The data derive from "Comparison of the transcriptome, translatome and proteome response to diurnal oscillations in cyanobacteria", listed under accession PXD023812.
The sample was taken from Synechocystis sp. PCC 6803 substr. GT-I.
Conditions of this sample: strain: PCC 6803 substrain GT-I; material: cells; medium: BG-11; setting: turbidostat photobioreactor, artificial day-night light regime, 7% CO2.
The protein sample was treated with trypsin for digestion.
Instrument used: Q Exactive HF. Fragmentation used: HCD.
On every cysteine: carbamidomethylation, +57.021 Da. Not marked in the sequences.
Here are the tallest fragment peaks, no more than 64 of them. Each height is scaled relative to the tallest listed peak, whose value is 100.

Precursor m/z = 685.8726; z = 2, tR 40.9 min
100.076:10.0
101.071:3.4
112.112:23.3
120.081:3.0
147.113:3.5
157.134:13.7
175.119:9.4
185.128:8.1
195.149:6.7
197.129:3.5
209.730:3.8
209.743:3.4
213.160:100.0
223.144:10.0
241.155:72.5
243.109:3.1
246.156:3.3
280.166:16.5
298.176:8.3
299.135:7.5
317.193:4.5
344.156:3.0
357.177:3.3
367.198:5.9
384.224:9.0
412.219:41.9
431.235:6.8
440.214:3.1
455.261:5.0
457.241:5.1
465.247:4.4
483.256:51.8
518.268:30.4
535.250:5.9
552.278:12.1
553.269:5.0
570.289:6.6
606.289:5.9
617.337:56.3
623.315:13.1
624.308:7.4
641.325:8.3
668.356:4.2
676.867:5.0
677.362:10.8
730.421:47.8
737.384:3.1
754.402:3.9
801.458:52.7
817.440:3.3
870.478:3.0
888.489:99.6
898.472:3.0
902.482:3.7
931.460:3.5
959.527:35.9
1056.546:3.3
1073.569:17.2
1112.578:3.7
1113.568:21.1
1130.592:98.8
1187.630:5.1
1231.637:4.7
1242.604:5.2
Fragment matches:
a1: 112.11
internal AI-CO: 157.13
y1: 175.12
internal AI: 185.13
a2: 213.16
b2-H2O: 223.14
b2: 241.16
internal GNA: 243.11
y2: 246.16
b3-H2O: 280.17
b3: 298.18
y3: 317.19
internal TGNA: 344.16
a4: 384.22
b4: 412.22
y4: 431.24
a5: 455.26
b5-H2O: 465.25
b5: 483.26
y5: 518.27
b6-H2O: 552.28
b6: 570.29
y6: 617.34
b7-H2O: 623.32
b7: 641.33
prec-H2O++: 676.87
prec-NH3++: 677.36
y7: 730.42
b8-NH3: 737.38
b8: 754.40
y8: 801.46
y9-H2O: 870.48
y9: 888.49
y10: 959.53
y11-NH3: 1056.55
y11: 1073.57
y12-H2O: 1112.58
y12-NH3: 1113.57
y12: 1130.59
y13: 1231.64
Candidates, best first:
1) (+26)-ITGNASAIVSNAAR - 85%
Calculated monoisotopic mass: 1369.7314 Da
Error: -0.5 ppm
Cleavages seen: 13 of 13
Protein: C-phycocyanin beta subunit (cpcB, Q54714)
Protein positions: 44-57
Taxon: Synechocystis sp.
Neutral mass: 1369.731 Da